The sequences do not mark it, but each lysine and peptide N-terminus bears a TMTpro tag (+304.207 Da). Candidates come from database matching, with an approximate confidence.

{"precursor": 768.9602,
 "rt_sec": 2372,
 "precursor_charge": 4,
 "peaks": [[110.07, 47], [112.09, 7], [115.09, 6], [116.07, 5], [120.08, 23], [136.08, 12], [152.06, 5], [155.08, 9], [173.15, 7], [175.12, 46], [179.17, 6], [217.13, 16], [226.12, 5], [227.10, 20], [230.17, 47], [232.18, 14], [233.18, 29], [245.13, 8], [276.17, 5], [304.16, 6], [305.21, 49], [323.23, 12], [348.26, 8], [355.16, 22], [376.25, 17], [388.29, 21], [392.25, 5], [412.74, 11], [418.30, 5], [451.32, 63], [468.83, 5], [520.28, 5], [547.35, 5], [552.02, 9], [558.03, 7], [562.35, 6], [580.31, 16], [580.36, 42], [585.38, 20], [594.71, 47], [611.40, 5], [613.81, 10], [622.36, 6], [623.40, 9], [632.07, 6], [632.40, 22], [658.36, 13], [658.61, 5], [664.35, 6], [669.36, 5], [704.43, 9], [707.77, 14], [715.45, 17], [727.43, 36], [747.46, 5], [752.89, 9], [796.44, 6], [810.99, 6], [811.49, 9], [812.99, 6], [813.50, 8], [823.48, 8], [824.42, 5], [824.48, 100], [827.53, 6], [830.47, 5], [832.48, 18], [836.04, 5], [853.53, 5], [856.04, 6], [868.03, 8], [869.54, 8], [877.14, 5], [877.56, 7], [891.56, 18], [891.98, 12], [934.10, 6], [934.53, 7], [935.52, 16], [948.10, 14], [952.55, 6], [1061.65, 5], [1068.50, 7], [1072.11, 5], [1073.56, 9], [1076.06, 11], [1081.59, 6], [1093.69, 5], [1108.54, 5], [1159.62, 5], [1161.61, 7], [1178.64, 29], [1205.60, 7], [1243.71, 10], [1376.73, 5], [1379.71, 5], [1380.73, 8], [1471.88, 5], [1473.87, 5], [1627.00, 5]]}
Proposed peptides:
1. AKGVEKQQLPEQPFEK, 99%
Backbone bonds with an ion: 11 of 15; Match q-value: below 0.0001; Species: Homo sapiens; Order not shown by the fragments: K2-E5, K6-Q7
Peak assignments: 451.32 (y(1)) | 580.36 (y(2)) | 727.43 (y(3)) | 824.48 (y(4)) | 412.74 (y(4)^2) | 952.55 (y(5)) | 1081.59 (y(6)) | 1178.64 (y(7)) | 376.25 (b(1)) | 1093.69 (b(5)) | 547.35 (b(5)^2) | 827.53 (b(7)^2) | 552.02 (b(7)^3) | 891.56 (b(8)^2) | 594.71 (b(8)^3) | 948.10 (b(9)^2) | 632.40 (b(9)^3) | 707.77 (b(11)^3) | 562.35 (y(2)-18) | 934.53 (y(5)-18) | 935.52 (y(5)-17) | 1161.61 (y(7)-17) | 348.26 (a(1)) | 355.16 (PEQ internal) | 120.08 (immonium F) | 305.21 (cleaved tag)

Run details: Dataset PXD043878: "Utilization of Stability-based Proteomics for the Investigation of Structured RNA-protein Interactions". Species: Homo sapiens. Experimental condition: strain: LNCaP; material: nuclear lysate. Digestion was done with trypsin. Which instrument and fragmentation? Orbitrap Exploris 480 and HCD.